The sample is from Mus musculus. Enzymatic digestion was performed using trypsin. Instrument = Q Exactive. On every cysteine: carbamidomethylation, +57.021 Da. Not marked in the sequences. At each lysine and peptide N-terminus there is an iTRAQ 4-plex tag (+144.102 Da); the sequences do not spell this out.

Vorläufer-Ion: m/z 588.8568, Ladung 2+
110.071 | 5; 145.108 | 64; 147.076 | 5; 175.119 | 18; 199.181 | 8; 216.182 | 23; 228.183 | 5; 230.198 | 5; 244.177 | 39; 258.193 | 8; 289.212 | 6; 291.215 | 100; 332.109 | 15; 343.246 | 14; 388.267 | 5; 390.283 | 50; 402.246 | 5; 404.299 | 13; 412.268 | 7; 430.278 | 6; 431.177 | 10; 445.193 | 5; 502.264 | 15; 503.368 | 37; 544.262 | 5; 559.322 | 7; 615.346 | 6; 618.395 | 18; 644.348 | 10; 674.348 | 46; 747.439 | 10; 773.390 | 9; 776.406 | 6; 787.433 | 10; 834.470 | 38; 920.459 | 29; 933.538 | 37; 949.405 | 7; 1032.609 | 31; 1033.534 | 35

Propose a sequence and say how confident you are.
VVSEDIVK
Estimated confidence: almost certain
Other possibilities: nothing close

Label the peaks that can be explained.
291.22 → y(1)
390.28 → y(2)
503.37 → y(3)
618.40 → y(4)
747.44 → y(5)
834.47 → y(6)
933.54 → y(7)
244.18 → b(1)
343.25 → b(2)
430.28 → b(3)
559.32 → b(4)
674.35 → b(5)
787.43 → b(6)
412.27 → b(3)-H2O
216.18 → a(1)
332.11 → int(SED)
431.18 → int(VSED)
445.19 → int(SEDI)
145.11 → tag ion

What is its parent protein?
Dynein axonemal heavy chain 17 (Dnah17, Q69Z23), residues 130 to 137.